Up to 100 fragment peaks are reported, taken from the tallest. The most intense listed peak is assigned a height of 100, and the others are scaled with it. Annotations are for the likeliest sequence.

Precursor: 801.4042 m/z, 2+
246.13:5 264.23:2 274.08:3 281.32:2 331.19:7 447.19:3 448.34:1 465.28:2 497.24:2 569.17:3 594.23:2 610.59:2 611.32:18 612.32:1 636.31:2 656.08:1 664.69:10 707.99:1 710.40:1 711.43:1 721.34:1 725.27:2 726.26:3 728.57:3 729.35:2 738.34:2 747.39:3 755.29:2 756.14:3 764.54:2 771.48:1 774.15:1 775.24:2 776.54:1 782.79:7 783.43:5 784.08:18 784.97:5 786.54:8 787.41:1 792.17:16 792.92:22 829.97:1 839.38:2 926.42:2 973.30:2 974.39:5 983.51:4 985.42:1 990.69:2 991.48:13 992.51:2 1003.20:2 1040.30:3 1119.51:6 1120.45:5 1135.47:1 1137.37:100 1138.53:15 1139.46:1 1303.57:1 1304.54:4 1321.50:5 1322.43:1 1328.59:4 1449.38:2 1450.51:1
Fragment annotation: 281.32 = y2 +QK[Label:13C(6)], 497.24 = y4 +SE, 611.32 = y5 +N, 726.26 = y6 +D, 839.38 = y7 +L, 983.51 = y9 +GS, 1040.30 = y10 +G, 1137.37 = y11 +P, 569.17 = y11^2, 636.31 = y12^2 +K[Label:13C(6)], 1328.59 = y13 +G, 664.69 = y13^2, 274.08 = b2 +C[Carbamidomethyl]I, 331.19 = b3 +G, 465.28 = b4 +K[Label:13C(6)], 991.48 = b10, 1321.50 = b13 +NSE, 264.23 = y2-NH3, 594.23 = y5-NH3, 1119.51 = y11-H2O, 447.19 = b4-H2O, 973.30 = b10-H2O, 974.39 = b10-NH3, 1304.54 = b13-NH3, 246.13 = a2, 792.17 = p-H2O^2, 612.32 = y5 isotope, 992.51 = b10 isotope, 1138.53 = y11 isotope, 1322.43 = b13 isotope
Leading candidate: C[Carbamidomethyl]IGK[Label:13C(6)]PGGSLDNSEQK[Label:13C(6)]
How sure: 99%
PTMs: carbamidomethylation on C1, a heavy SILAC label on K4 and a heavy SILAC label on K15 | Calculated monoisotopic mass: 1600.7918 Da | Intensity explained: 68% | Cleavages seen: 10 of 14 | Source protein: Mitochondrial import inner membrane translocase subunit Tim13 (Timm13, P62075) | Protein's organism: Mus musculus | Measured neutral mass: 1600.794 Da

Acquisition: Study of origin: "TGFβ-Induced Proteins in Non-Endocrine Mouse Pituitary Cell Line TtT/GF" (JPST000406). Sample organism: Mus musculus. The sample: strain: TtT/GF; material: cultured cells; silac mix: vehicle (light) and TGFβ (heavy); fraction: fraction 9. The digestion used trypsin. The instrument in this experiment was LTQ Orbitrap. Fragment masses are of low resolution, good to about 0.5 m/z.